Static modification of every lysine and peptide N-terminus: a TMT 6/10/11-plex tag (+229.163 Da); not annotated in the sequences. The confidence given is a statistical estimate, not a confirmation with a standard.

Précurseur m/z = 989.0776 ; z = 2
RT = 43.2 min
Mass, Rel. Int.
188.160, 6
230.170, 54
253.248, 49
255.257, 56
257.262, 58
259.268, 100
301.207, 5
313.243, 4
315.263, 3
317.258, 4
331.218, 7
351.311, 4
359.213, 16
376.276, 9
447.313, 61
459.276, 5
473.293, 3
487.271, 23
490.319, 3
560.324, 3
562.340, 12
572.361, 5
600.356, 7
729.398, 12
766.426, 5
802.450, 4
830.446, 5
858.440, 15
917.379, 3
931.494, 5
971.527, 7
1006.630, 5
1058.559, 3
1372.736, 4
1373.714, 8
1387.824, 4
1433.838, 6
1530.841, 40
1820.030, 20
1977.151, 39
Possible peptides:
  EQIEELSKN(+0.98)AK: near certain
Mods: deamidation on N9
Formula: C78[13C]12H152N17[15N]3O28
Theoretical neutral mass: 1976.1399 Da
Matched intensity: 48%
Order taken from the database: none
Peaks accounted for:
m/z 376.276: y_1
m/z 447.313: y_2
m/z 562.340: y_3
m/z 1006.630: y_5
m/z 359.213: b_1
m/z 487.271: b_2
m/z 600.356: b_3
m/z 729.398: b_4
m/z 858.440: b_5
m/z 971.527: b_6
m/z 1058.559: b_7
m/z 1530.841: b_9
m/z 331.218: a_1
m/z 459.276: a_2
m/z 572.361: a_3
m/z 830.446: a_5
m/z 1977.151: prec
m/z 560.324: internal-SKN(+0.98)
m/z 230.170: cleaved tag

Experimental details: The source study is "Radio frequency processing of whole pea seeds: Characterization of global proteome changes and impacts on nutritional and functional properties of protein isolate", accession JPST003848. Sample from Lathyrus oleraceus subsp. oleraceus. Sample conditions: material: seed protein isolate. Proteins were cut into peptides with trypsin. Run on Q Exactive.